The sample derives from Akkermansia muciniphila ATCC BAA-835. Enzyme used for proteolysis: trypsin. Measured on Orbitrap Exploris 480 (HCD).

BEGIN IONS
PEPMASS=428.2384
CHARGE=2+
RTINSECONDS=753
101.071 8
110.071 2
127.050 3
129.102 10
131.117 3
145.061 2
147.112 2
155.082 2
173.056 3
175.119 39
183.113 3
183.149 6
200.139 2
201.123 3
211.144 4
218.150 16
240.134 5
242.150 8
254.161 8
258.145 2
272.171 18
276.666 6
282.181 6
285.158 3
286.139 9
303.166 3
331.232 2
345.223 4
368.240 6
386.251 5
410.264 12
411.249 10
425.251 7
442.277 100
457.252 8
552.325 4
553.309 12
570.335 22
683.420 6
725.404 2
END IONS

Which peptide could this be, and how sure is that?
{"GDIQPGIR": "99%"}

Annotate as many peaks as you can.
[(175.119, "y1"), (345.223, "y3"), (442.277, "y4"), (570.335, "y5"), (683.420, "y6"), (173.056, "b2"), (286.139, "b3"), (425.251, "y4-NH3"), (553.309, "y5-NH3"), (145.061, "a2"), (258.145, "a3"), (155.082, "internal PG"), (242.150, "internal IQ"), (101.071, "immonium Q")]

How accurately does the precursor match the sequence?
Taking 428.2378 as the calculated m/z, the error equals +1.4 ppm.

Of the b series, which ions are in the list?
b2 and b3.

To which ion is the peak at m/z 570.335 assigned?
That peak, m/z 570.335, is y5: the last 5 residues (QPGIR), charge 1+.

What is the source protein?
4-hydroxy-tetrahydrodipicolinate synthase (dapA, B2UMF2), residues 262 to 269.